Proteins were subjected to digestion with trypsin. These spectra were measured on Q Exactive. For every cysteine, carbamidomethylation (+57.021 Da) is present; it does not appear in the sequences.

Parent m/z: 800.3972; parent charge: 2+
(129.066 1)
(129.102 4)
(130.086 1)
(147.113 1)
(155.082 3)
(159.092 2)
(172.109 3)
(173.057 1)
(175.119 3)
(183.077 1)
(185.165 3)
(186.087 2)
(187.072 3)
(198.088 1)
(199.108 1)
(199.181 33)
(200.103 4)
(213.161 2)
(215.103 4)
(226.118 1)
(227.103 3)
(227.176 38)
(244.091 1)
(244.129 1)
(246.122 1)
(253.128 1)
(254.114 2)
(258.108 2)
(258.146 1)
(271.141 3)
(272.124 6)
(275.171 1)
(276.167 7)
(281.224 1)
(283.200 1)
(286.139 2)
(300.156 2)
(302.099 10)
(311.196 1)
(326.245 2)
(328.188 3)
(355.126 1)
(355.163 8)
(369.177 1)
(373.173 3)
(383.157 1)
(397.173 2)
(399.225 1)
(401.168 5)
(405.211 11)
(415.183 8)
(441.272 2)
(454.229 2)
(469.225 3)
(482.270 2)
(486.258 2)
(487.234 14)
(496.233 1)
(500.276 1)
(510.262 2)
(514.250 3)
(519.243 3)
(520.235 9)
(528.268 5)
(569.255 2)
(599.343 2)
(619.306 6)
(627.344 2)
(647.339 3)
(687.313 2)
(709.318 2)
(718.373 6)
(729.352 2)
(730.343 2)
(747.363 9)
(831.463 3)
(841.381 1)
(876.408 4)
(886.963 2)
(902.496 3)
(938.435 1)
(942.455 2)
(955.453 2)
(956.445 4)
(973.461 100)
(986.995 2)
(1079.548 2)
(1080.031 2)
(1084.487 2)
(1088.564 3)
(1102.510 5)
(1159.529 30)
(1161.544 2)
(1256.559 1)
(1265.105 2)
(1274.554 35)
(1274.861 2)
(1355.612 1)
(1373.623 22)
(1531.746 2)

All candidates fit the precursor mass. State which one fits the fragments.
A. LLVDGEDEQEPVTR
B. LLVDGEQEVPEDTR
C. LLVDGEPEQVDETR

Candidate C: LLVDGEPEQVDETR.

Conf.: firm, 99%
Matched peaks:
173.057	internal DG
175.119	y(1)
185.165	internal LV-CO
187.072	internal GE
199.108	internal EP-CO
199.181	a(2)
213.161	internal LV
215.103	internal VD
227.103	internal EP
227.176	b(2)
258.108	internal EQ
272.124	internal VDG
276.167	y(2)
302.099	internal DGE
326.245	b(3)
328.188	internal LVD
355.163	internal PEQ
401.168	internal VDGE
405.211	y(3)
441.272	b(4)
454.229	internal PEQV
487.234	y(8)(2+)
520.235	y(4)
569.255	internal PEQVD
619.306	y(5)
687.313	y(12)(2+)
729.352	y(6)-H2O
730.343	y(6)-NH3
747.363	y(6)
876.408	y(7)
955.453	y(8)-H2O
973.461	y(8)
1084.487	y(9)-H2O
1102.510	y(9)
1159.529	y(10)
1274.554	y(11)
1355.612	y(12)-H2O
1373.623	y(12)
Apparently also in the isolation window: QAAQSWGANEGQAELKDEQAGEAIAKDEQK (4+, m/z 800.88): y(1) 147.113, b(2) 200.103, b(3) 271.141, y(2) 275.171, y(4) 519.243, y(5) 647.339, y(6) 718.373, y(7) 831.463, y(8) 902.496, y(10) 1088.564